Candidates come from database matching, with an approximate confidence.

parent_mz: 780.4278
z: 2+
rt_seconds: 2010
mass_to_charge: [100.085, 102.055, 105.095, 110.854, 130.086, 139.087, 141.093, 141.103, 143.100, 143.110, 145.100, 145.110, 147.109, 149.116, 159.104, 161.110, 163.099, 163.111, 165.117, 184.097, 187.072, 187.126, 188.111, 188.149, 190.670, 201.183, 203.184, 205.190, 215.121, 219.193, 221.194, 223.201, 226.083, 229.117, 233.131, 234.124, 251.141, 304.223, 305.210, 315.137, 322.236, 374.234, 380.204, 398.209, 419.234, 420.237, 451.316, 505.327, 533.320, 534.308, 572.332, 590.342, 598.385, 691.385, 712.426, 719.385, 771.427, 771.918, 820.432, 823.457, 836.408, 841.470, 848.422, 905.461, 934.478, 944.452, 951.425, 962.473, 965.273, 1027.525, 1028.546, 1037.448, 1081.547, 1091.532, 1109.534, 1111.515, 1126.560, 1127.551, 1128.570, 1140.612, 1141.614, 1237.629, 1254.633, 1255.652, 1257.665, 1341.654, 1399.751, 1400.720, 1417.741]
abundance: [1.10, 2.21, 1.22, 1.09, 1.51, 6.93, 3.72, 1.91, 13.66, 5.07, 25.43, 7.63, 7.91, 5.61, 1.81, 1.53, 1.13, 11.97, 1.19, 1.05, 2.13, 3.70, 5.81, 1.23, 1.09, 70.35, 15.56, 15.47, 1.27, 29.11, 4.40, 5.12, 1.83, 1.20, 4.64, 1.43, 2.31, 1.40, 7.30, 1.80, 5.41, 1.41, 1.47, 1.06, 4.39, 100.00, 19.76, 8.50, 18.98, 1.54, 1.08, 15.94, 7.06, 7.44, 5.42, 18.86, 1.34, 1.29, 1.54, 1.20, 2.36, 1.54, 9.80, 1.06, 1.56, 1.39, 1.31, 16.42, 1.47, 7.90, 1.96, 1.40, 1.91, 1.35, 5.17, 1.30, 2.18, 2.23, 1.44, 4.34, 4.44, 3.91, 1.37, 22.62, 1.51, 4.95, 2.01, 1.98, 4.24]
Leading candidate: [iTRAQ8plex]-DLGEENFK[iTRAQ8plex]
Match confidence: secure
Mods: an iTRAQ 8-plex tag on the N-terminus and an iTRAQ 8-plex tag on K8
Molecular formula: C55[13C]14H110N16[15N]2O22
Matched intensity: 44%
Protein: Albumin (ALB, P02768)
Position in protein: 37-44
Species: Homo sapiens
Precursor neutral mass: 1558.841 Da
Identified fragments: 451.32: y1; 598.39: y2; 712.43: y3; 841.47: y4; 1027.53: y6; 1140.61: y7; 420.24: b1; 533.32: b2; 590.34: b3; 719.39: b4; 848.42: b5; 962.47: b6; 1109.53: b7; 823.46: y4-H2O; 572.33: b3-H2O; 944.45: b6-H2O; 1091.53: b7-H2O; 505.33: a2; 691.39: a4; 820.43: a5; 934.48: a6; 1081.55: a7; 771.43: parent-H2O^2; 771.92: parent-NH3^2; 102.06: immonium E; 305.21: intact tag; 1141.61: y7 iso1

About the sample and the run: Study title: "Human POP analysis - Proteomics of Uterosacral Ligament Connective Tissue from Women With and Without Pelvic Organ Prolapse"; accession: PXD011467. Sample: Homo sapiens. Sample conditions: material: uterosacral ligament connective tissue. For digestion, trypsin was used. For these measurements the instrument was Q Exactive.